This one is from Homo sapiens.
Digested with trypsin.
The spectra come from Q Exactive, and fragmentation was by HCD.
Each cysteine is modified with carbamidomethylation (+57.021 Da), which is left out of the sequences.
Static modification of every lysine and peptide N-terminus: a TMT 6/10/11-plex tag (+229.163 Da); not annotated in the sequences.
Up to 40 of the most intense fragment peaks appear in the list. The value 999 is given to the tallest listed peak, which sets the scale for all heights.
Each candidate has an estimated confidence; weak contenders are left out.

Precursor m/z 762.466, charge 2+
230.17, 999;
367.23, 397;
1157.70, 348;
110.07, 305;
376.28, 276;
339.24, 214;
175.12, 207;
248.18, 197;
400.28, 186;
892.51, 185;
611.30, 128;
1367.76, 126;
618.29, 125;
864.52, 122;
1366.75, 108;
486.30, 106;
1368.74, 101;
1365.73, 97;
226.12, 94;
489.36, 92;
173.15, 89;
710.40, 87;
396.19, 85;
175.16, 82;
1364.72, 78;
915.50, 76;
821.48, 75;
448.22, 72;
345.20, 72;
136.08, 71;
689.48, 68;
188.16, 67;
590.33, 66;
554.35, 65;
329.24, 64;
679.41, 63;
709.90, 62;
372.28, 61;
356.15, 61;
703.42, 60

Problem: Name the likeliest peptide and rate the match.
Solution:
1. HPEELSLLK | secure, 99%

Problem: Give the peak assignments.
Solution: 110.07 is Imm-H | 230.17 is cleaved tag | 339.24 is a1 | 356.15 is int PEE | 367.23 is b1 | 376.28 is y1 | 489.36 is y2 | 689.48 is y4 | 1157.70 is y8

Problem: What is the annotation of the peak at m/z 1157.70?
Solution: The ion at m/z 1157.70 is y8, corresponding to the last 8 residues (PEELSLLK), charge 1+.

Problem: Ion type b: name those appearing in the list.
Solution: b1.

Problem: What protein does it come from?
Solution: Fermitin family homolog 2 (FERMT2, Q96AC1), residues 134 to 142.